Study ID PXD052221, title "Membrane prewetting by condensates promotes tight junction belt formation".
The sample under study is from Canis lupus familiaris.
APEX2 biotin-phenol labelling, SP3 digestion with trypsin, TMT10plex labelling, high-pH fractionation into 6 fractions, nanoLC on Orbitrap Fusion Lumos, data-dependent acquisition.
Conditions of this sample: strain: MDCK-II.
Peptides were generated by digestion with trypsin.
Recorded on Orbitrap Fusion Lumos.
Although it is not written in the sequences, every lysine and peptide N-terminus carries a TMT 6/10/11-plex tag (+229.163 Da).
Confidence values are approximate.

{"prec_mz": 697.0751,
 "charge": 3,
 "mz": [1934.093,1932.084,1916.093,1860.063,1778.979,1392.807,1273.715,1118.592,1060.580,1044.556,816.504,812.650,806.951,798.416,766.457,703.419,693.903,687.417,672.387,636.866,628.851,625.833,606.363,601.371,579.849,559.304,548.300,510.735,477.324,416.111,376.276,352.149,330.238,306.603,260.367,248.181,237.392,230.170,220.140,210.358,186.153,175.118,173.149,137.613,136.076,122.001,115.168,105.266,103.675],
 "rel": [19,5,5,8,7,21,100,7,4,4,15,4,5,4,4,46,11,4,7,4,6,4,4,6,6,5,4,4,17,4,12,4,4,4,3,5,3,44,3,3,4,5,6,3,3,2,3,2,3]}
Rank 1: NSQIKEDIPETK 99%
Formula: C83[13C]12H160N19[15N]3O29
Calculated mass: 2088.2035 Da
Error: -0.0 ppm
Cleavages seen: 9 of 11
Precursor neutral mass: 2088.203 Da
Residues whose order the peaks leave open: N1-Q3
Peak identities: 230.170: cleaved tag, 376.276: y1, 477.324: y2, 559.304: b3, 579.849: b6(2+), 606.363: y3, 628.851: b7-NH3(2+), 672.387: b4, 693.903: b8(2+), 703.419: y4, 806.951: b10(2+), 816.504: y5, 1060.580: y7, 1273.715: b7